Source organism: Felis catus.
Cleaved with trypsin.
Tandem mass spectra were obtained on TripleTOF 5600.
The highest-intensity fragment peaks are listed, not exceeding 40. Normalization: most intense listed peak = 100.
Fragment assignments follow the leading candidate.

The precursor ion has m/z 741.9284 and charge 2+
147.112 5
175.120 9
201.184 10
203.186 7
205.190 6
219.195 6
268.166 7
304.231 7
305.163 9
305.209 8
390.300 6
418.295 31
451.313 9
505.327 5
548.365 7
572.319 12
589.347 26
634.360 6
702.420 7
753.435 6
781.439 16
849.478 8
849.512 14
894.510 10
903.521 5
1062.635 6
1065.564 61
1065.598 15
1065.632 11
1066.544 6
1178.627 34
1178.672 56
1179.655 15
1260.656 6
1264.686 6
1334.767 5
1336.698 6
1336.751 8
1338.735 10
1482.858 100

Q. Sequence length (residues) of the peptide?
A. The peptide is 10 residues long.

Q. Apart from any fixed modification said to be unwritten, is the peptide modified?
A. Yes, list an iTRAQ 8-plex tag on the N-terminus.

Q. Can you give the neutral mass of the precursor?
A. Computed: 1481.842 Da. Method: (m/z − 1.00728) × 2.

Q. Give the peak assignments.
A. [(175.120, "y1 +R"), (589.347, "y5"), (702.420, "y6 +I"), (849.512, "y7 +F"), (1065.564, "y9 +SE"), (418.295, "b1 +(itraq8)-L"), (505.327, "b2 +S"), (634.360, "b3 +E"), (781.439, "b4 +F"), (894.510, "b5 +I"), (305.163, "y2-NH3"), (572.319, "y5-NH3"), (390.300, "a1"), (1482.858, "parent"), (268.166, "int. PAV"), (305.209, "whole tag")]

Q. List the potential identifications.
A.
  (itraq8)-LSEFIPAVFR (prob. 99%)

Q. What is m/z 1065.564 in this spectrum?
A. Peak m/z 1065.564 -> y9: the last 9 residues (SEFIPAVFR), charge 1+.

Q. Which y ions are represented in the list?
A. y1, y5, y6, y7 and y9.

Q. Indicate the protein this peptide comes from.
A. WASH complex subunit 5 (WASHC5, A0ABI7YX44), residues 32 to 41.

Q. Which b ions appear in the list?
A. b1, b2, b3, b4 and b5.